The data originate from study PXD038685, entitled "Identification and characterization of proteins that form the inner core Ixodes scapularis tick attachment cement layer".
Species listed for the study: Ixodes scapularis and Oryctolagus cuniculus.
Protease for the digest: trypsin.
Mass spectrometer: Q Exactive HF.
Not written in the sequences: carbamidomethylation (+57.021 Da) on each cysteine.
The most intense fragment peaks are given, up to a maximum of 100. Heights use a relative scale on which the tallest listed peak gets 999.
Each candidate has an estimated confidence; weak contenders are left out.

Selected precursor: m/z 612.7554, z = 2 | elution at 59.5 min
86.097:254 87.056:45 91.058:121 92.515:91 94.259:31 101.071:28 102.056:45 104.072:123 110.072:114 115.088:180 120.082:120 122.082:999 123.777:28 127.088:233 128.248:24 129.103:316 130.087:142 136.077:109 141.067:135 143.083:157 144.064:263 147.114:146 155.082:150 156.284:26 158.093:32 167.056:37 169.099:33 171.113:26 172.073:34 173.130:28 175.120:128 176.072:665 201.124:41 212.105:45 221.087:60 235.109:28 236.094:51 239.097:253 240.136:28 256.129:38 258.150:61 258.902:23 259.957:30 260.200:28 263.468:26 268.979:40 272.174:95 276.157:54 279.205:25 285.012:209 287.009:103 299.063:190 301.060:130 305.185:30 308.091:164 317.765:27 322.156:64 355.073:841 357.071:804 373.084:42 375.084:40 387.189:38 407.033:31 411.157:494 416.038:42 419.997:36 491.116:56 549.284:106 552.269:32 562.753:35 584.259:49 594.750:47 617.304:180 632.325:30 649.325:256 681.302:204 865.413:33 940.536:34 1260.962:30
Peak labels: 175.120 [y1 +R] | 322.156 [y2 +M(ox)] | 584.259 [y4 +FD] | 681.302 [y5 +P] | 143.083 [b2 +AA] | 158.093 [y1-NH3] | 617.304 [y5-CH4SO] | 115.088 [a2] | 87.056 [imm(N)] | 120.082 [imm(F)]
Top candidate: AAGNDDPFDM(ox)R
Assignment confidence: probable, 90%
Competing matches: none
PTMs: oxidation on M10
Share of listed intensity explained: 11%
Backbone bonds with an ion: 5 of 10
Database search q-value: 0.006
Order not fixed by the main ion series: G3-D6, F8-D9